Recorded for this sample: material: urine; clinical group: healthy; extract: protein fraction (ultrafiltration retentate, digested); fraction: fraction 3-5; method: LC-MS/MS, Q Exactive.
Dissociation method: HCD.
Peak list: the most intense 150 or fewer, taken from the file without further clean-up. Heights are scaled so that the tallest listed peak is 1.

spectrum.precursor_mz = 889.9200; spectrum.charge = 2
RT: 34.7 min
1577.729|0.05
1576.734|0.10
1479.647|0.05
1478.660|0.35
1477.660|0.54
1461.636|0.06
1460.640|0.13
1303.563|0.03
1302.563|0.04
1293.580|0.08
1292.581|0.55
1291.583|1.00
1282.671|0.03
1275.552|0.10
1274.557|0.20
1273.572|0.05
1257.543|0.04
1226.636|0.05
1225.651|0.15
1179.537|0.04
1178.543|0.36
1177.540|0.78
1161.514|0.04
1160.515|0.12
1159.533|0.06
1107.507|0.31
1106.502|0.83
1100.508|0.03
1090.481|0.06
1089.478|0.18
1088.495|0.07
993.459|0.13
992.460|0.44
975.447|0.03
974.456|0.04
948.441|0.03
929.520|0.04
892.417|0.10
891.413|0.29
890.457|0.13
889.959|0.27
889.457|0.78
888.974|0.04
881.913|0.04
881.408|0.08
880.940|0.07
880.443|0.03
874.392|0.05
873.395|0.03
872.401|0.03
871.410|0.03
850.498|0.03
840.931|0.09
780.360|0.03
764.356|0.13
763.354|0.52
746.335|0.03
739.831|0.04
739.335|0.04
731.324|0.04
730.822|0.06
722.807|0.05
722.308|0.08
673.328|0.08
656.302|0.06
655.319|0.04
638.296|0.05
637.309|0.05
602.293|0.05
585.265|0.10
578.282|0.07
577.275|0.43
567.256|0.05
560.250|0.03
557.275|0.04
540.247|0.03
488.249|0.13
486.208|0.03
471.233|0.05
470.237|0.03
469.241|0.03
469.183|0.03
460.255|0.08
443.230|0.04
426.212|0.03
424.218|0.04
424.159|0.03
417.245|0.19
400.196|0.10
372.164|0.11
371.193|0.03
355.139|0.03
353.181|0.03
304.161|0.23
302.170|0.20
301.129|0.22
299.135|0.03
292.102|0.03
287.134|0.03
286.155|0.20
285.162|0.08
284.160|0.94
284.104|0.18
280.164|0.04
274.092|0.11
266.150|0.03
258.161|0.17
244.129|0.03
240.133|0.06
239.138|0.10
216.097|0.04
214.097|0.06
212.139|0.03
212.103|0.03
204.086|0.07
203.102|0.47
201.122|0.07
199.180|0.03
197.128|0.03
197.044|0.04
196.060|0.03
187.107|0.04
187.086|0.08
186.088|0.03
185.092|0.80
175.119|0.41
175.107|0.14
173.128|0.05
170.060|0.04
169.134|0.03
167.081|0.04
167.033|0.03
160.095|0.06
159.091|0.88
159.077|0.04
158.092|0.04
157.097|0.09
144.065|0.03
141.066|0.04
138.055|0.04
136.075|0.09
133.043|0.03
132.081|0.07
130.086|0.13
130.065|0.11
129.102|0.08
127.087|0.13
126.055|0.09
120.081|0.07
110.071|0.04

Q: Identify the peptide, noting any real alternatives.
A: TTVWNANTQWC[+57.0215]LER 99%

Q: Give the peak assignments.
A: imm C(cam) = 133.043, y1-NH3 = 158.092, imm W = 159.091, imm W iso1 = 160.095, int TV-CO = 173.128, a2 = 175.107, y1 = 175.119, b2-H2O = 185.092, int NA = 186.088, int TV = 201.122, b2 = 203.102, int NT = 216.097, int VW-CO = 258.161, b3-H2O = 284.160, b3-H2O iso1 = 285.162, int VW = 286.155, y2-NH3 = 287.134, int WN = 301.129, b3 = 302.170, y2 = 304.161, int WNA = 372.164, int VWN = 400.196, y3 = 417.245, a4 = 460.255, b4-H2O = 470.237, int VWNA = 471.233, int WNAN = 486.208, b4 = 488.249, y4-NH3 = 560.250, y4 = 577.275, y4 iso1 = 578.282, b5-NH3 = 585.265, b5 = 602.293, b6-H2O = 655.319, b6-NH3 = 656.302, b6 = 673.328, y11-NH3++ = 730.822, y11-NH3++ iso1 = 731.324, y11++ = 739.335, y11++ iso1 = 739.831, y5-NH3 = 746.335, y5 = 763.354, y5 iso1 = 764.356, y12-NH3++ = 780.360, y6-H2O = 873.395, y6-NH3 = 874.392, precursor-NH3++ = 881.408, precursor-NH3++ iso1 = 881.913, y7-H2O = 974.456, y7 = 992.460, y7 iso1 = 993.459, y8-H2O = 1088.495, y8-NH3 = 1089.478, y8-NH3 iso1 = 1090.481, y8 = 1106.502, y8 iso1 = 1107.507, y9-H2O = 1159.533, y9-NH3 = 1160.515, y9-NH3 iso1 = 1161.514, y9 = 1177.540, y9 iso1 = 1178.543, y9 iso2 = 1179.537, y10-H2O = 1273.572, y10-NH3 = 1274.557, y10-NH3 iso1 = 1275.552, y10 = 1291.583, y10 iso1 = 1292.581, y10 iso2 = 1293.580, y11-NH3 = 1460.640, y11-NH3 iso1 = 1461.636, y11 = 1477.660, y11 iso1 = 1478.660, y12 = 1576.734, y12 iso1 = 1577.729